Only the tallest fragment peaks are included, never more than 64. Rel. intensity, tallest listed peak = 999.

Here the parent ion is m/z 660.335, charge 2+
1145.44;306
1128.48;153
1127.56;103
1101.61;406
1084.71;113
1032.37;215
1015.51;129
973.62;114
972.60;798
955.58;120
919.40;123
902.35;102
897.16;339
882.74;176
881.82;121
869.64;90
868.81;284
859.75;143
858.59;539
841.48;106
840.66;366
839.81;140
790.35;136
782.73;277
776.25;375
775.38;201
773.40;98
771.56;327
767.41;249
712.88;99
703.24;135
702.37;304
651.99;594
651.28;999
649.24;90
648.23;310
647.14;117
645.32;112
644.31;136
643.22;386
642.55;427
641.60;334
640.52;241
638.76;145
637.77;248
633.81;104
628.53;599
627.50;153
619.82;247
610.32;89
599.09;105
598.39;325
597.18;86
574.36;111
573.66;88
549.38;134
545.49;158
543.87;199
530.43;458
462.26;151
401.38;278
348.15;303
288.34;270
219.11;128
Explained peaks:
y2+	288.34
y3+	401.38
y4+	530.43
y6+	771.56
y7+	858.59
y8+	972.60
y9+	1101.61
b2+	219.11
b3+	348.15
b4+	462.26
b5+	549.38
b7+	790.35
b8+	919.40
y8-NH3+	955.58
b7-NH3+	773.40
b8-NH3+	902.35
b9-NH3+	1015.51
b10-H2O+	1127.56
prec-H2O++	651.28
y7+ iso1	859.75
y8+ iso1	973.62
Ranking:
1. M[Oxidation]AENSLQELLR (confidence 99%)
Chemical formula: C54H94N16O20S; Matched intensity: 38%; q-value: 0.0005; Precursor neutral mass: 1318.655 Da; Order taken from the database: M1-A2, L6-Q7, L10-R11

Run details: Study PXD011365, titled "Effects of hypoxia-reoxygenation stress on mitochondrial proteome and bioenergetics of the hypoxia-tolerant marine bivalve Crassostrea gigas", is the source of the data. The sample was prepared from Magallana gigas. Recorded for this sample: material: gill mitochondria. Cleavage enzyme: trypsin. Fragmentation by CID. Fragment m/z values are accurate only to about 0.5.